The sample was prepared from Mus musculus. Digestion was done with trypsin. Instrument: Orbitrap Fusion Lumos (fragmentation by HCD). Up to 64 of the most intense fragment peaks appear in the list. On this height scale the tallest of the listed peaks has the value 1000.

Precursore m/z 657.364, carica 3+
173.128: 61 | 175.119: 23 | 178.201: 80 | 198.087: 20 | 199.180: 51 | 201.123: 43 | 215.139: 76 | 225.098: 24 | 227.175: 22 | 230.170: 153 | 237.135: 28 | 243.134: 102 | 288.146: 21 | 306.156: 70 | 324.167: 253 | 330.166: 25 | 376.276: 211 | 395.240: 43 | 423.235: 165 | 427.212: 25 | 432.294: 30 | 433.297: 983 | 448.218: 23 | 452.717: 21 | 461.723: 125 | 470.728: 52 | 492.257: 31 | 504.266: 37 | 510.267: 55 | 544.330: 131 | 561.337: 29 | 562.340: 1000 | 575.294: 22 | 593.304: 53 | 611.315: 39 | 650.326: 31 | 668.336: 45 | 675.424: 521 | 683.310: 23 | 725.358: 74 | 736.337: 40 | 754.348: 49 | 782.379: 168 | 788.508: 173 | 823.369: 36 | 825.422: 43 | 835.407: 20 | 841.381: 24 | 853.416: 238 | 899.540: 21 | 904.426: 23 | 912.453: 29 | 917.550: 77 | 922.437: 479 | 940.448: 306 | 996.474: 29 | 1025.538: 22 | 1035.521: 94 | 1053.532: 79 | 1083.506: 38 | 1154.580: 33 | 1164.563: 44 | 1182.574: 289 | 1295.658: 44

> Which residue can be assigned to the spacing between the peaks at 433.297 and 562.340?
The gap comes to 129.043. The residue that fits is glutamate (E), residue mass 129.043.

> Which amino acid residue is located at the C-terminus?
K (lysine).

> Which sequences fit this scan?
VSHVSTGGGASLELLEGK[TMT6plex]
Certainty: almost certain

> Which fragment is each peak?
ion	m/z
y1+	376.276
y2+	433.297
y3+	562.340
y4+	675.424
y5+	788.508
y6+	917.550
b3+	324.167
b4+	423.235
b5+	510.267
b6+	611.315
b7+	668.336
b8+	725.358
b9+	782.379
b10+	853.416
b10++	427.212
b11+	940.448
b11++	470.728
b12+	1053.532
b13+	1182.574
b14+	1295.658
y3-H2O+	544.330
y6-H2O+	899.540
b5-H2O+	492.257
b6-H2O+	593.304
b7-H2O+	650.326
b10-H2O+	835.407
b11-H2O+	922.437
b11-H2O++	461.723
b12-H2O+	1035.521
b13-H2O+	1164.563
a4+	395.240
a10+	825.422
a11+	912.453
a12+	1025.538
a13+	1154.580
int(SL-CO)	173.128
int(LL-CO)	199.180
int(SL)	201.123
int(LE-CO)	215.139
int(SH)	225.098
int(LL)	227.175
int(HV)	237.135
int(LE)	243.134
int(SLE)	330.166
intact tag	230.170